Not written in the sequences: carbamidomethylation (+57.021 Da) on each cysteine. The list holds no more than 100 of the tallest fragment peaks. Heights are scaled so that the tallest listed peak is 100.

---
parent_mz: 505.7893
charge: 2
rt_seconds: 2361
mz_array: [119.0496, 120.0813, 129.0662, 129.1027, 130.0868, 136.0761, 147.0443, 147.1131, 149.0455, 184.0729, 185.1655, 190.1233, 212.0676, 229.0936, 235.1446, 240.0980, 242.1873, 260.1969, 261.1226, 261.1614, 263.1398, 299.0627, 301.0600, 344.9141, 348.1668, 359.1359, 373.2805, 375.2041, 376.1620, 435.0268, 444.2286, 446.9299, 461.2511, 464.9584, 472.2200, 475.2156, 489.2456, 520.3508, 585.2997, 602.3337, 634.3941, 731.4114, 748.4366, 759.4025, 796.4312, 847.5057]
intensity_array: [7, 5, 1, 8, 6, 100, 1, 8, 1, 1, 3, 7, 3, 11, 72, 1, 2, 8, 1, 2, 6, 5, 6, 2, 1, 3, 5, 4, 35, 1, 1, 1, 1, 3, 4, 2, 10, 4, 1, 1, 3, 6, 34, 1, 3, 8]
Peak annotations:
147.1131 → y1 +K
260.1969 → y2 +L
373.2805 → y3 +I
520.3508 → y4 +F
634.3941 → y5 +N
748.4366 → y6 +N
847.5057 → y7 +V
263.1398 → b2 +YV
129.1027 → y1-18
130.0868 → y1-17
242.1873 → y2-18
731.4114 → y6-17
235.1446 → a2
229.0936 → NN internal
261.1614 → FI internal
375.2041 → NFI internal
376.1620 → NNF internal
489.2456 → NNFI internal
120.0813 → F immonium
136.0761 → Y immonium
Peptide: YVNNFILK
Conf.: 99%
PTMs: none | Elemental formula: C49H75N11O12 | Theoretical neutral mass: 1009.5597 Da | Precursor mass error: +4.3 ppm | Explained intensity: 84% | Observed mass: 1009.564 Da

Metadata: The sample under study is from Homo sapiens. Protein digestion was performed with trypsin. Fragmentation method: HCD.